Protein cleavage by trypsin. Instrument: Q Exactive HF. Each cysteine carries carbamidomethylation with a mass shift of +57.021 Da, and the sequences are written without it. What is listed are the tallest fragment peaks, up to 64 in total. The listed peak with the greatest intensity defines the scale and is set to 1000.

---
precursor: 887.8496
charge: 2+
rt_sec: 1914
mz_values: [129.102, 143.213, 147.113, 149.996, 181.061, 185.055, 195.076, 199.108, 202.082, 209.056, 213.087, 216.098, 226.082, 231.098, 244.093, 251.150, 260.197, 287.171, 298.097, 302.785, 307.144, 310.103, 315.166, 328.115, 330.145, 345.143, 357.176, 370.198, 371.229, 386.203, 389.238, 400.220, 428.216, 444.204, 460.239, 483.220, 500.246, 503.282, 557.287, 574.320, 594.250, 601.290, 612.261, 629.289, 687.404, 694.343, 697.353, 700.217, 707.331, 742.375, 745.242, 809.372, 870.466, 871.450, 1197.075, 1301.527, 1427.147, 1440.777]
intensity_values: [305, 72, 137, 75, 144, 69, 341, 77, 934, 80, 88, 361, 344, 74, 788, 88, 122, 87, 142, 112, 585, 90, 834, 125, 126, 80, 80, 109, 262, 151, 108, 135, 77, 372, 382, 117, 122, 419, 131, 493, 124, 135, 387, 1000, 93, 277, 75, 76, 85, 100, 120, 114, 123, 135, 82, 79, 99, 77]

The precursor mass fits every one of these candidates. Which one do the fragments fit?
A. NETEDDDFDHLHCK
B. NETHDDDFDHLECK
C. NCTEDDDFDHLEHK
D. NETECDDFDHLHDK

(A)
Looking at matched b and y ions, we get 9 for A, 4 for B, 1 for C and 4 for D.

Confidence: 99%
Interpreted peaks: {"y1": 147.113, "y2": 307.144, "y3": 444.204, "y4": 557.287, "y5": 694.343, "y6": 809.372, "y10": 1301.527, "b2": 244.093, "b3": 345.143, "y1-18": 129.102, "b2-18": 226.082, "b3-17": 328.115, "a2": 216.098}